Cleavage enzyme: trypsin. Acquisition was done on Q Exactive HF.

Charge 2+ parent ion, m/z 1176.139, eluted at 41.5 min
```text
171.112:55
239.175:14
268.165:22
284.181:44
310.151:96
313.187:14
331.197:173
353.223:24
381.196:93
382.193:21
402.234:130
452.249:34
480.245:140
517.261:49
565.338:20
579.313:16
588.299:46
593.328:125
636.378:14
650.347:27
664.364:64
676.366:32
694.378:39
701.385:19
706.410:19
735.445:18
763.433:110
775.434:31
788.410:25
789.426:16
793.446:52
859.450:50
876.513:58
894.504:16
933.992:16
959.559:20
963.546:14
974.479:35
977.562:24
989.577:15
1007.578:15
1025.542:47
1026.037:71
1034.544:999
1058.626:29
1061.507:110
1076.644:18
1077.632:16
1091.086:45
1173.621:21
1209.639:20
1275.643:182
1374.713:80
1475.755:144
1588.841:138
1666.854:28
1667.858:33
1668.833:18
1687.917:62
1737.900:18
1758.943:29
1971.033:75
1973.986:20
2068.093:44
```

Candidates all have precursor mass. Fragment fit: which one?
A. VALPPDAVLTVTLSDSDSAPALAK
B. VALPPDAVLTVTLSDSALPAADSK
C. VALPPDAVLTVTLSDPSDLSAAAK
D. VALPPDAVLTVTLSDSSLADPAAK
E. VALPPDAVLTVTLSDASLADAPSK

E
Compare the matched b and y ions: 20 for A, 22 for B, 20 for C, 20 for D and 26 for E.

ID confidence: 99%
Interpreted peaks:
1034.544 → y_21^2
1275.643 → y_13
331.197 → y_3
1475.755 → y_15
480.245 → int PPDAV
1588.841 → y_16
402.234 → y_4
593.328 → b_6
1061.507 → y_11
763.433 → b_8
1374.713 → y_14
1971.033 → y_20
1026.037 → y_21-NH3^2
664.364 → b_7
1687.917 → y_17
876.513 → b_9
171.112 → b_2
859.450 → y_9
517.261 → y_5
1025.542 → y_21-H2O^2
588.299 → y_6
1091.086 → y_22^2
2068.093 → y_21
974.479 → y_10
1758.943 → y_18
1058.626 → b_11-H2O
788.410 → y_8
977.562 → b_10
565.338 → a_6
959.559 → b_10-H2O
701.385 → y_7
1076.644 → b_11
313.187 → y_3-H2O